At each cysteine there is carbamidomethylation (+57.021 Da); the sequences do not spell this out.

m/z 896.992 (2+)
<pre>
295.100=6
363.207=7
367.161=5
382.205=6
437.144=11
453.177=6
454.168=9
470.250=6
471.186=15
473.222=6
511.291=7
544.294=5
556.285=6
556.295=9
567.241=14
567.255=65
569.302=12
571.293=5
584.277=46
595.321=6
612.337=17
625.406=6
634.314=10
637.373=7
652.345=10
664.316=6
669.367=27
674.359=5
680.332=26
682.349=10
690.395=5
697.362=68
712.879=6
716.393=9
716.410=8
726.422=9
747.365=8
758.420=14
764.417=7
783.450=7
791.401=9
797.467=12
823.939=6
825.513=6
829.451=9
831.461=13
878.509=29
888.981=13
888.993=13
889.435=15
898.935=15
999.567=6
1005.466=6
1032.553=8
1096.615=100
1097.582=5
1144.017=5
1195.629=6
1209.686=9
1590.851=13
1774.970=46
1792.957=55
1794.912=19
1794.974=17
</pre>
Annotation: y4+ 544.294 | y6+ +TL 758.420 | y7+ +A 829.451 | y9+ +GI 999.567 | y10+ +P 1096.615 | y11+ +I 1209.686 | b4+ 471.186 | b5+ +L 584.277 | b6+ +I 697.362 | b15++ 823.939 | b4-H2O+ 453.177 | b4-NH3+ 454.168 | b5-NH3+ 567.255 | b6-NH3+ 680.332 | a5+ 556.285 | a6+ 669.367
Top candidate: QNNNLIPGIATLYPHK - 99%
Modified residues: none | Chemical formula: C81H129N23O23 | Calculated monoisotopic mass: 1791.9632 Da | Matched intensity: 44% | Bonds covered: 8 of 15 | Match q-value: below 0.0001 | Protein's organism: Chryseobacterium nematophagum | Order not fixed by the main ion series: Q1-N4, G8-I9, T11-L12, Y13-H15

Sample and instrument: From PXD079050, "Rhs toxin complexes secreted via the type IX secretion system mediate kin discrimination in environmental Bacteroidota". The sample analysed here came from Chryseobacterium nematophagum. Conditions of this sample: material: culture supernatant (secreted proteins); genotype: wild type; time: overnight culture; extract: TCA precipitation. Digested with trypsin. Spectrometer: timsTOF HT.